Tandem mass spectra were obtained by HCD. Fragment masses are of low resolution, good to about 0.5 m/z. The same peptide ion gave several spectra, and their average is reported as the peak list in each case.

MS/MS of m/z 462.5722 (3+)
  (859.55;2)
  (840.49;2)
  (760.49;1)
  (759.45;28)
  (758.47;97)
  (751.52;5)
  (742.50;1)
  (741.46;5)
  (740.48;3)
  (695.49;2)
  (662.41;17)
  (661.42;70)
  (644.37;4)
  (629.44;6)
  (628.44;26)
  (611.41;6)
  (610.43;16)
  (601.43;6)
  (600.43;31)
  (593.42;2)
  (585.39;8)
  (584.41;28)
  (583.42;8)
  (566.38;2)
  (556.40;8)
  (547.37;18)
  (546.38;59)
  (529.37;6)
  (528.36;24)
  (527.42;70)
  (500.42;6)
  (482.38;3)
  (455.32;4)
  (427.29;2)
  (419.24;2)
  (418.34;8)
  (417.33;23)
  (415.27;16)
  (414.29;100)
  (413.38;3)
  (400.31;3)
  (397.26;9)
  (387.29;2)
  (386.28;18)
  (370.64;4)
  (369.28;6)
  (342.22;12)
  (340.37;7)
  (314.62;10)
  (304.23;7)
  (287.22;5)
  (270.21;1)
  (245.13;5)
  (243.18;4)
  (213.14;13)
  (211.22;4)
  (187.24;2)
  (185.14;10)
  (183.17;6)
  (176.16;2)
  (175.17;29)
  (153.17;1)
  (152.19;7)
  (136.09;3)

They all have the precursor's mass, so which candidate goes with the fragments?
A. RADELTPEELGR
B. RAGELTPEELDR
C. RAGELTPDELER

RAGELTPDELER, choice C.

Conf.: 99%
Peak labels: 175.17: y(1); 211.22: b(2)-NH3; 287.22: y(2)-NH3; 304.23: y(2); 314.62: b(6) 2+; 386.28: a(4); 397.26: b(4)-NH3; 400.31: y(3)-NH3; 414.29: b(4); 415.27: b(4) isotope; 417.33: y(3); 418.34: y(3) isotope; 527.42: b(5); 546.38: y(4); 547.37: y(4) isotope; 610.43: b(6)-H2O; 628.44: b(6); 629.44: b(6) isotope; 644.37: y(5)-NH3; 661.42: y(5); 662.41: y(5) isotope; 740.48: y(6)-H2O; 741.46: y(6)-NH3; 742.50: y(6)-NH3 isotope; 758.47: y(6); 759.45: y(6) isotope; 840.49: b(8); 859.55: y(7)